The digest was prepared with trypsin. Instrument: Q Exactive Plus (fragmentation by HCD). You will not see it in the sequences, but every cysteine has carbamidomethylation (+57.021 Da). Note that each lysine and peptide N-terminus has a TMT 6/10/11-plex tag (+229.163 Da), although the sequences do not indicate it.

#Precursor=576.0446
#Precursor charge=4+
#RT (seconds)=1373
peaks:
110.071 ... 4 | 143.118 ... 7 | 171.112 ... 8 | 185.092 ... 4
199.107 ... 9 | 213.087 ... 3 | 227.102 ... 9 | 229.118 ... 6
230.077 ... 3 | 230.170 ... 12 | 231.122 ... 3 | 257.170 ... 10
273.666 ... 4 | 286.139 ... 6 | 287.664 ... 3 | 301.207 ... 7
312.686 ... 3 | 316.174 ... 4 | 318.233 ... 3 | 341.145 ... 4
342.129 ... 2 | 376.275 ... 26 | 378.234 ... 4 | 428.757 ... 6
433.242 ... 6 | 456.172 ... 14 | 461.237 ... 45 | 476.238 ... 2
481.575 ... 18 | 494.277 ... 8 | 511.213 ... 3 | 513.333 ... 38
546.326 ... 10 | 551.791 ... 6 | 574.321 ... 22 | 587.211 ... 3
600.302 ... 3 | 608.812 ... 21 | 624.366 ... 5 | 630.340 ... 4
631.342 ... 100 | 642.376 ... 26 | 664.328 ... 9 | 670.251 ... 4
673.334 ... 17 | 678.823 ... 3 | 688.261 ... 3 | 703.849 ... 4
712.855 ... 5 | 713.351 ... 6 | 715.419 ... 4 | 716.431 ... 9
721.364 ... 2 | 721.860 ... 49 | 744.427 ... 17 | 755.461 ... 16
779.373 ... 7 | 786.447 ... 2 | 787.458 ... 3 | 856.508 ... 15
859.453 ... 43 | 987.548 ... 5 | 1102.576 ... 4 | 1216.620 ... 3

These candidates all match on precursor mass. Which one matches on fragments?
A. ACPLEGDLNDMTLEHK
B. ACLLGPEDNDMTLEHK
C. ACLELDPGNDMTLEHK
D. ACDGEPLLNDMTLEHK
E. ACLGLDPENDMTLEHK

Answer: E
Matched fragment ions of the b and y series: 16 for A, 19 for B, 17 for C, 16 for D and 24 for E.

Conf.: 0.99
Peak annotations: 110.071 immonium H, 143.118 LG-CO internal, 171.112 LG internal, 185.092 DP-CO internal, 199.107 PE-CO internal, 213.087 DP internal, 227.102 PE internal, 229.118 LD internal, 230.077 ND internal, 230.170 cleaved tag, 257.170 y2 2+, 286.139 GLD internal, 301.207 b1, 312.686 y3-H2O 2+, 341.145 PEN internal, 342.129 DPE internal, 376.275 y1, 378.234 y4 2+, 428.757 y5 2+, 433.242 a2, 456.172 DPEN internal, 461.237 b2, 481.575 y10 3+, 494.277 y6 2+, 513.333 y2, 546.326 a3, 551.791 y7 2+, 574.321 b3, 587.211 PENDM internal, 600.302 y8-NH3 2+, 608.812 y8 2+, 624.366 y3-H2O, 631.342 b4, 642.376 y3, 664.328 y9-H2O 2+, 673.334 y9 2+, 688.261 PENDMT internal, 712.855 y10-H2O 2+, 713.351 y10-NH3 2+, 716.431 a5, 721.860 y10 2+, 744.427 b5, 755.461 y4, 779.373 y11 2+, 856.508 y5, 859.453 b6, 987.548 y6, 1102.576 y7, 1216.620 y8